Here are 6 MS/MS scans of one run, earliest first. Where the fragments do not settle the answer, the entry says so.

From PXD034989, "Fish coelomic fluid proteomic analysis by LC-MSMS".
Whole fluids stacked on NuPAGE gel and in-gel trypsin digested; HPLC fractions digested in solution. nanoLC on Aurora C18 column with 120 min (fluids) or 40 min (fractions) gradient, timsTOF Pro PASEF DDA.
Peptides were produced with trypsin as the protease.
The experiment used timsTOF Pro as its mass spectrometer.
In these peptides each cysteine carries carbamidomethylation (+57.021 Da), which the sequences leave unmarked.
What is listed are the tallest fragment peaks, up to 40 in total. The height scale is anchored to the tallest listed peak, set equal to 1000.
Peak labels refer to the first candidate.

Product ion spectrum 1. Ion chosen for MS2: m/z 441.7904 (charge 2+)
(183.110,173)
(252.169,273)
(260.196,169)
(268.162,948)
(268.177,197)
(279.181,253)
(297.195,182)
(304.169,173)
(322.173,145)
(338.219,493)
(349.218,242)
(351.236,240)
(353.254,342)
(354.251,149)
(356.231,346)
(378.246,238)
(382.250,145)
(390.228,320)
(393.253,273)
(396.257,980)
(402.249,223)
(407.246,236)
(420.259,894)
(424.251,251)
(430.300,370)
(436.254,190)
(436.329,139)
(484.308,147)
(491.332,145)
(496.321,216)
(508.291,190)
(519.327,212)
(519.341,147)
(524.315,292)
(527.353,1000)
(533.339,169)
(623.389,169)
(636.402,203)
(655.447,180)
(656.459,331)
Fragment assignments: 260.196: y2, 430.300: y4, 527.353: y5, 655.447: y6, 356.231: b3, 524.315: b5, 623.389: b6, 338.219: b3-H2O, 436.254: b4-NH3, 496.321: a5, 268.162: internal-PAV, 396.257: internal-KPAV
Possible sequences:
* NLKPAVIK (prob. 0.75)

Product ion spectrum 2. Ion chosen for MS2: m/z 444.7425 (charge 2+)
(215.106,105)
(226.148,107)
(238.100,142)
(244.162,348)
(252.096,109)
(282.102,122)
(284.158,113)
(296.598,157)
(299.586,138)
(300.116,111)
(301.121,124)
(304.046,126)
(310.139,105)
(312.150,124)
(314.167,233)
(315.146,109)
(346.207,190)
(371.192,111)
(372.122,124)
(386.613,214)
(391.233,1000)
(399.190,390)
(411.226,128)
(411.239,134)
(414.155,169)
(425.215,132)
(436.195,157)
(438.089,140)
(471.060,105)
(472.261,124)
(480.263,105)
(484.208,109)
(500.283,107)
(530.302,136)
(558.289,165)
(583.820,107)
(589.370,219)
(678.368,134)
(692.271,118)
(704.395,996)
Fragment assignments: 244.162: y2, 391.233: y3, 589.370: y5, 704.395: y6, 300.116: b3, 399.190: b4, 371.192: a4, 411.226: internal-PDVV, 558.289: internal-PDVVF
Possible sequences:
* SPDVVFPK (prob. 0.60)

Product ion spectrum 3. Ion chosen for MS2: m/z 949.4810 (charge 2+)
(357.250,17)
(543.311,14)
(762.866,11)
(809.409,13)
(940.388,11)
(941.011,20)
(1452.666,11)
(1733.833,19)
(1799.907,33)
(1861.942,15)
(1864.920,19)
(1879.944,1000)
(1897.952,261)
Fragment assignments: no ion series assigned
Possible sequences: unknown

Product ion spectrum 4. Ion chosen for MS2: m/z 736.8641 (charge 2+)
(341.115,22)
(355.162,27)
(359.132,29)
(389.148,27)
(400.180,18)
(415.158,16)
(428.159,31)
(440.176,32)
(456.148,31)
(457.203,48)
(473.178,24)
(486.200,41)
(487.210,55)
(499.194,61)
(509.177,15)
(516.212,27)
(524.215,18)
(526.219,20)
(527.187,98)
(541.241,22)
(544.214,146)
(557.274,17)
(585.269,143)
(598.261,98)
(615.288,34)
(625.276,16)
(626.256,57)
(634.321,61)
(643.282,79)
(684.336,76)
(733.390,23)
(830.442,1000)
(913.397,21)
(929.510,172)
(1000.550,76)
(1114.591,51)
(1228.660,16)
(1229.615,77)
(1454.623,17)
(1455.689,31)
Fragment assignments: 634.321: y5, 733.390: y6, 830.442: y7, 929.510: y8, 1000.550: y9, 1114.591: y10, 1229.615: y11, 359.132: b3, 473.178: b4, 544.214: b5, 643.282: b6, 456.148: b4-NH3, 527.187: b5-NH3, 625.276: b6-H2O, 626.256: b6-NH3, 615.288: a6, 389.148: internal-VCE, 400.180: internal-DNAV, 486.200: internal-PVCE, 585.269: internal-PVCEV, 684.336: internal-PVCEVV
Possible sequences:
* GWDNAVPVCEVVK (prob. 0.99)
Molecular formula: C65H101N17O20S
Matched intensity: 79%
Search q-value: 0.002

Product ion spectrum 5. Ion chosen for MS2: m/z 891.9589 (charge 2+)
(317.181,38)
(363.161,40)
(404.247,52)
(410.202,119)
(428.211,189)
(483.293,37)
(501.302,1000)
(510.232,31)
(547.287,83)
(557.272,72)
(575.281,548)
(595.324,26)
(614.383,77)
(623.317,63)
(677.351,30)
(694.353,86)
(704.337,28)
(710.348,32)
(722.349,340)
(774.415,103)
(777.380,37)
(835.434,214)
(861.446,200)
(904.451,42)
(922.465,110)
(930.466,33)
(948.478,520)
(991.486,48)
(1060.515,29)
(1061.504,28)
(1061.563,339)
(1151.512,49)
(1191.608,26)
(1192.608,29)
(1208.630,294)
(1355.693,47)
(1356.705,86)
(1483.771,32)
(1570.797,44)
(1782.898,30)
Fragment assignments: 861.446: y7, 948.478: y8, 1061.563: y9, 1208.630: y10, 575.281: b5, 722.349: b6, 835.434: b7, 922.465: b8, 930.466: y8-H2O, 1191.608: y10-NH3, 557.272: b5-H2O, 704.337: b6-H2O, 904.451: b8-H2O, 547.287: a5, 1782.898: prec, 1192.608: y10-NH3 13C
Possible sequences:
* MKTDVFLSAQERMAR (prob. 0.35)

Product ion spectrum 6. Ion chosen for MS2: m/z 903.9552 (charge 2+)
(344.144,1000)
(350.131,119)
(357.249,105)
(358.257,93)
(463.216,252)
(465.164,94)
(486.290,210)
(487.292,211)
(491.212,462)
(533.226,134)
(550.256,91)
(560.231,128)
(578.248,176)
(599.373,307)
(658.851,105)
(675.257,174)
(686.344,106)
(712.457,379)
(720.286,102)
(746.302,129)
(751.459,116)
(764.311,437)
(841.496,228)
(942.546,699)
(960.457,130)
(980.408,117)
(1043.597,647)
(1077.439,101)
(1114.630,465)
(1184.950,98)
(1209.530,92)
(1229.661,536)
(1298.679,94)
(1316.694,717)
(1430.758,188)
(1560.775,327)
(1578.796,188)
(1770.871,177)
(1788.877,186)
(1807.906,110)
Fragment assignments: 1043.597: y9, 1114.630: y10, 1229.661: y11, 578.248: b6, 764.311: b8, 746.302: b8-H2O
Possible sequences:
* FSQASGDADKVAETRPK (prob. 0.30)